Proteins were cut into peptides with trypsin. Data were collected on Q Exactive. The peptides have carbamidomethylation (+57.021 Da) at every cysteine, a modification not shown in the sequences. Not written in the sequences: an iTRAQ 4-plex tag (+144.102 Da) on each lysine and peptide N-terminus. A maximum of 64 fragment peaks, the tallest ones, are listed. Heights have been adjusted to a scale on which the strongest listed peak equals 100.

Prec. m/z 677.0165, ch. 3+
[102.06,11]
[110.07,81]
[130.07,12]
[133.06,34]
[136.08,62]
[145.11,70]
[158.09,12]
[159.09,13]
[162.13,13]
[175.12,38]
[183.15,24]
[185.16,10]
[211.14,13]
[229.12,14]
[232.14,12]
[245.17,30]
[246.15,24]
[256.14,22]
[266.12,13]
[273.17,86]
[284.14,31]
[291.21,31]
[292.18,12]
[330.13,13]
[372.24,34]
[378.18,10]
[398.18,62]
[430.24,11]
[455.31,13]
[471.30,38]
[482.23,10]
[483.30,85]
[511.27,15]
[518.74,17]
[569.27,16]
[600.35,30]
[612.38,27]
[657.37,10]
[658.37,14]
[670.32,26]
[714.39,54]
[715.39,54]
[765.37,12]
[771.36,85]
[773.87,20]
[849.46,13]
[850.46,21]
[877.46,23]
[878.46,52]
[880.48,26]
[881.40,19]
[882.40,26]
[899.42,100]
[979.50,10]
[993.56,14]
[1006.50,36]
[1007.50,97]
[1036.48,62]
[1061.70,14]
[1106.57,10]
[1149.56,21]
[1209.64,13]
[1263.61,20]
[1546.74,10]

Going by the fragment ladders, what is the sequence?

Precursor (3+) at m/z 677.0165: neutral mass 2028.028 Da.

y series | from C-terminus | start H2O + H+ (19.018):
y1 175.12: +156.10 = R
y2 232.14: +57.02 = G
y4 482.23: +250.09 = perhaps S + Y (order unknown)
y5 569.27: +87.04 = S
y6 670.32: +101.05 = T
y7 771.36: +101.04 = T
y8 899.42: +128.06 = Q
y9 1036.48: +137.06 = H
y10 1149.56: +113.08 = L/I
y11 1263.61: +114.05 = N
y13 1546.74: +283.13 = perhaps P + W (order unknown)
Remaining mass between the last y ion and MH+: 482.29 = residues left unassigned

The b ladder begins at 1.007 (a proton) and is read from the N-terminus:
b1 273.17: +272.16 = Q with the terminal +144.10
b3 483.30: +210.13 = perhaps L/I + P (order unknown)
b ion 880.48: +397.18 = residues left unassigned
b ion 993.56: +113.08 = L/I

These steps get as far as Q[210.13 Da][283.13 Da]NLHQTTS[250.09 Da]GR, leaving the gaps open. Any L could be I.

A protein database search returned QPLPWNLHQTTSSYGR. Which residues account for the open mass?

Gap 210.13 -> PL (210.137)
Gap 283.13 -> PW (283.132)
Gap 250.09 -> SY (250.095)
Calculated mass 2028.030 Da; observed 2028.028 Da.

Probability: 0.99
Fragment matches: 110.07 (imm H), 136.08 (imm Y), 145.11 (tag ion), 158.09 (y_1-17), 159.09 (imm W), 175.12 (y_1), 183.15 (internal-PL-28), 211.14 (internal-PL), 232.14 (y_2), 245.17 (a_1), 256.14 (internal-PW-28), 266.12 (internal-HQ), 273.17 (b_1), 284.14 (internal-PW), 378.18 (y_3-17), 398.18 (internal-PWN), 455.31 (a_3), 482.23 (y_4), 483.30 (b_3), 511.27 (internal-LPWN), 518.74 (y_9^2), 569.27 (y_5), 670.32 (y_6), 765.37 (y_13-17^2), 771.36 (y_7), 773.87 (y_13^2), 880.48 (b_6), 882.40 (y_8-17), 899.42 (y_8), 993.56 (b_7), 1036.48 (y_9), 1149.56 (y_10), 1263.61 (y_11), 1546.74 (y_13)